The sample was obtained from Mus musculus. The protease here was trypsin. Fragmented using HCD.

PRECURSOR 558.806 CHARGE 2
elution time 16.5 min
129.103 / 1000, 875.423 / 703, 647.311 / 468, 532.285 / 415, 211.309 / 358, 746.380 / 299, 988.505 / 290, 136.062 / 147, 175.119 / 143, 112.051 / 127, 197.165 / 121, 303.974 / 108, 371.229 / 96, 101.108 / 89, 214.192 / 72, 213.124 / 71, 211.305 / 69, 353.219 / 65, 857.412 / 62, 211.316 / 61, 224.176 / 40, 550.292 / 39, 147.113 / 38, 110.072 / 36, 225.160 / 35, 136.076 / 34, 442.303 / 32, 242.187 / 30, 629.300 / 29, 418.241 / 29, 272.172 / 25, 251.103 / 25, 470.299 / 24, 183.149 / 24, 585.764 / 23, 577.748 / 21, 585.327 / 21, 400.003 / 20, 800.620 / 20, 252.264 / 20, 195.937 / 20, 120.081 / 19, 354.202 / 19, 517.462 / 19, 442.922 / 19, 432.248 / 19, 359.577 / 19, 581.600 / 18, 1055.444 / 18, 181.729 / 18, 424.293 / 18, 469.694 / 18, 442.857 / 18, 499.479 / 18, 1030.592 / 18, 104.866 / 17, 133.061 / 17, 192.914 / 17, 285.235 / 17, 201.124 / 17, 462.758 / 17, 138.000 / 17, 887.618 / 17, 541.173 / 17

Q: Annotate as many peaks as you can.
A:
mz,ion
175.119,y1
418.241,y4
532.285,y5
647.311,y6
746.380,y7
875.423,y8
988.505,y9
242.187,b2
371.229,b3
470.299,b4
585.327,b5
629.300,y6-H2O
857.412,y8-H2O
224.176,b2-H2O
225.160,b2-NH3
353.219,b3-H2O
354.202,b3-NH3
101.108,a1
214.192,a2
442.303,a4
550.292,prec-NH3^2+

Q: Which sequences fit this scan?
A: KIEVN[Deamidated]NATAR (99%)

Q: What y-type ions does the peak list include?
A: y1, y4, y5, y6, y7, y8 and y9.

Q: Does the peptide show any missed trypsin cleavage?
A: 1 missed, following K1.